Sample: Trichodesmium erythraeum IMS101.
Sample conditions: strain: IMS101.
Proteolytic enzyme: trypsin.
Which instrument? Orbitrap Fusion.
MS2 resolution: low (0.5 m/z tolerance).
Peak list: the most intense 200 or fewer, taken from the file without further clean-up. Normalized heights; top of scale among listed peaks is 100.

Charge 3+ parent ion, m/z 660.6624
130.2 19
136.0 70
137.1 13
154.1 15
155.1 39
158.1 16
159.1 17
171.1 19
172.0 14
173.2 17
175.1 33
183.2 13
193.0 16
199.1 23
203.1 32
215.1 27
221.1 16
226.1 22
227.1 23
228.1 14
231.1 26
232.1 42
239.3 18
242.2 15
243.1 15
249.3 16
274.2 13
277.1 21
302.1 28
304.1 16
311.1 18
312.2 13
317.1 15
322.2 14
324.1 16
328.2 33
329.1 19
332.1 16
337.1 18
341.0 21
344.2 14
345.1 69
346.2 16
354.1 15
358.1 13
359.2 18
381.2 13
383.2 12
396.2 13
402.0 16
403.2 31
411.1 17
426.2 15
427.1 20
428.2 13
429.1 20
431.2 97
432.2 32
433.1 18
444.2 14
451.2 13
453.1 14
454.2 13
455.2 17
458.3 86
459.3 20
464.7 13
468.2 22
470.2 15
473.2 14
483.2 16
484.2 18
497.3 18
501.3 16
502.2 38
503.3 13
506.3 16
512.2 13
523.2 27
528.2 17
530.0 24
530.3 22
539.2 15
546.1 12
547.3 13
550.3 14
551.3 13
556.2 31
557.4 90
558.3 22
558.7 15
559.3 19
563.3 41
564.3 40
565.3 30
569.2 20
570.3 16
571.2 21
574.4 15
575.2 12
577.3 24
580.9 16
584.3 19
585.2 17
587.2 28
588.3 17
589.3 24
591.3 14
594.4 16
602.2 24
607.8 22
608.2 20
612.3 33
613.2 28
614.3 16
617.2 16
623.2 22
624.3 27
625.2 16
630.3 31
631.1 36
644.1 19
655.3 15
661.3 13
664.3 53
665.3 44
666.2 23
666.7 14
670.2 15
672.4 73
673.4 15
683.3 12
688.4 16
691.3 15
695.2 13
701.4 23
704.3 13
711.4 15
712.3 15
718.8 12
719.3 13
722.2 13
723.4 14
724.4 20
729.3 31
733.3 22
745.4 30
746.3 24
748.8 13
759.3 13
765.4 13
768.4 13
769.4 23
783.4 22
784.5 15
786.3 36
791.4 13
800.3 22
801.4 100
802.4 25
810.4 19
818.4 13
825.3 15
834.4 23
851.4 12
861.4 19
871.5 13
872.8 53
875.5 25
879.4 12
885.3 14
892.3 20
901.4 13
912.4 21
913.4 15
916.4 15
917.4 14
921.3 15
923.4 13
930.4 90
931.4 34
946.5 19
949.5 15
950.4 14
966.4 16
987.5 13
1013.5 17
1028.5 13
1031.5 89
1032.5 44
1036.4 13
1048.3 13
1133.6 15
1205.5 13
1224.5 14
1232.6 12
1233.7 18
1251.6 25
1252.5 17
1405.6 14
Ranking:
* QAPGFEVGYTEEDVILGR - very high, 99%
PTMs: none
Chemical formula: C88H134N22O30
Theoretical neutral mass: 1978.9636 Da
Mass error: +0.9 ppm
Bond coverage: 14 of 17
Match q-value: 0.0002
Source protein: Carboxymethylenebutenolidase (Tery_2503, Q111W4)
Residues: 72-89
Species: Trichodesmium erythraeum
Measured neutral mass: 1978.965 Da
Residues the ladder does not order: Q1-G4
Peaks accounted for:
- 136.0: imm. Y
- 158.1: y1-NH3+
- 175.1: y1+
- 215.1: y2-NH3+
- 232.1: y2+
- 345.1: y3+
- 354.1: b4+
- 458.3: y4+
- 459.3: y4+ isotope
- 501.3: b5+
- 557.4: y5+
- 558.3: y5+ isotope
- 612.3: b6-H2O+
- 630.3: b6+
- 672.4: y6+
- 673.4: y6+ isotope
- 729.3: b7+
- 768.4: b8-H2O+
- 783.4: y7-H2O+
- 786.3: b8+
- 801.4: y7+
- 802.4: y7+ isotope
- 818.4: b15++
- 912.4: y8-H2O+
- 930.4: y8+
- 931.4: y8+ isotope
- 949.5: b9+
- 1031.5: y9+
- 1032.5: y9+ isotope
- 1251.6: y11+
- 1252.5: y11+ isotope